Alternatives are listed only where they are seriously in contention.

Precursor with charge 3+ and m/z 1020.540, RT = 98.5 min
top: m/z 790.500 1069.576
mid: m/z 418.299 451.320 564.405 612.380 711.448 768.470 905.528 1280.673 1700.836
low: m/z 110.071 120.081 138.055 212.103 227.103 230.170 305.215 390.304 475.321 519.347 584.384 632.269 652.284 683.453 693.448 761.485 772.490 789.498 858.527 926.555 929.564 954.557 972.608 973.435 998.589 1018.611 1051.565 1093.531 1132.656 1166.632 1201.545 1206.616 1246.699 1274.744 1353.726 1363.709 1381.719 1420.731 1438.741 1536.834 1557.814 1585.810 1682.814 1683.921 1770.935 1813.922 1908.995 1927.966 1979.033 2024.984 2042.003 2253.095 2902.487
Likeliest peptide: [TMTpro]-IGHVGWDPNTGFDLNNLDPELK[TMTpro], probability 99%
Chemical formula: C126[13C]14H213N31[15N]4O41; Calculated mass: 3058.6009 Da; Share of listed intensity explained: 83%; Cleavages seen: 21 of 21; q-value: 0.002; Specificity: one end was not made by the enzyme
Fragment assignments:
* 110.071 = imm. H
* 120.081 = imm. F
* 212.103 = internal PN
* 227.103 = internal PE
* 305.215 = intact tag
* 390.304 = a1
* 418.299 = b1
* 451.320 = y1
* 475.321 = b2
* 564.405 = y2
* 584.384 = a3
* 612.380 = b3
* 632.269 = internal PNTGFD
* 683.453 = a4
* 693.448 = y3
* 711.448 = b4
* 768.470 = b5
* 772.490 = y4-H2O
* 790.500 = y4
* 905.528 = y5
* 926.555 = a6
* 954.557 = b6
* 1018.611 = y6
* 1051.565 = b7-H2O
* 1069.576 = b7
* 1132.656 = y7
* 1166.632 = b8
* 1246.699 = y8
* 1280.673 = b9
* 1353.726 = a10
* 1363.709 = b10-H2O
* 1381.719 = b10
* 1420.731 = b11-H2O
* 1438.741 = b11
* 1557.814 = a12
* 1585.810 = b12
* 1682.814 = b13-H2O
* 1700.836 = b13
* 1813.922 = b14
* 1927.966 = b15
* 2024.984 = b16-NH3
* 2042.003 = b16
* 2253.095 = b18-NH3

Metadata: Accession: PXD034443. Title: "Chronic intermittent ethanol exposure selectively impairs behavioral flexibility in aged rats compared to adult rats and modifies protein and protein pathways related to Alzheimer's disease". Species: Rattus norvegicus. Sample conditions: material: hippocampus; time: young adult (8 weeks old at start); tmt mix: ethanol gavage and water gavage rats; fraction: 2. The proteins had been digested by trypsin. Acquired on Q Exactive HF.